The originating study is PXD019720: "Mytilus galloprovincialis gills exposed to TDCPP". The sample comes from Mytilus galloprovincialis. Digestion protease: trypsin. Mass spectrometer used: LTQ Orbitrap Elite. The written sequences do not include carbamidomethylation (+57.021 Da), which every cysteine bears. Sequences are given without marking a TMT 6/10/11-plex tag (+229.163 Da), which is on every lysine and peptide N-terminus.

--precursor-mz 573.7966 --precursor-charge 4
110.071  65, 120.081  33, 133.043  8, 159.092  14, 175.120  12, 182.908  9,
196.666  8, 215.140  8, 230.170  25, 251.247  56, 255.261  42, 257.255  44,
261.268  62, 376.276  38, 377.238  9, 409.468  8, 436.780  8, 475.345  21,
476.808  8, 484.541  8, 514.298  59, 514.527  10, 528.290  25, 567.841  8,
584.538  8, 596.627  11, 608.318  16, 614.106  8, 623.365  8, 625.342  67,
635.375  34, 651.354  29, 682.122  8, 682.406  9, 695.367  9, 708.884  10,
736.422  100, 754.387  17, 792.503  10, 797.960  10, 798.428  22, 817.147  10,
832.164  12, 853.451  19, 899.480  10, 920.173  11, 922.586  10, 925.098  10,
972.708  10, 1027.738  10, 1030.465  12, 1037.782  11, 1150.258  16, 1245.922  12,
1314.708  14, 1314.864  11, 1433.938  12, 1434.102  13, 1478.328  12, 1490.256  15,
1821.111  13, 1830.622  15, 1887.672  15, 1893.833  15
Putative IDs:
* FHHFFGDDNPITCVK (prob. 99%)
Molecular formula: C100[13C]8H156N24[15N]2O27S
Theoretical neutral mass: 2291.1563 Da
Precursor error: +0.4 ppm
Species: Mytilus galloprovincialis
Order taken from the database: F5-I11
What each peak is: y1 +K at 376.28, y2 +V at 475.35, y3 +C at 635.38, y4 +T at 736.42, b1 +F at 377.24, b2 +H at 514.30, b3 +H at 651.35, b4 +F at 798.43, a3 at 623.37, immonium H at 110.07, immonium F at 120.08, immonium C(cam) at 133.04, cleaved tag at 230.17
Probably co-isolated: LKDFHNLLVEPPQQR, 4+, precursor 573.84. Ions: y1 at 175.12, y4 at 528.29, y5 at 625.34, y6 at 754.39, y7 at 853.45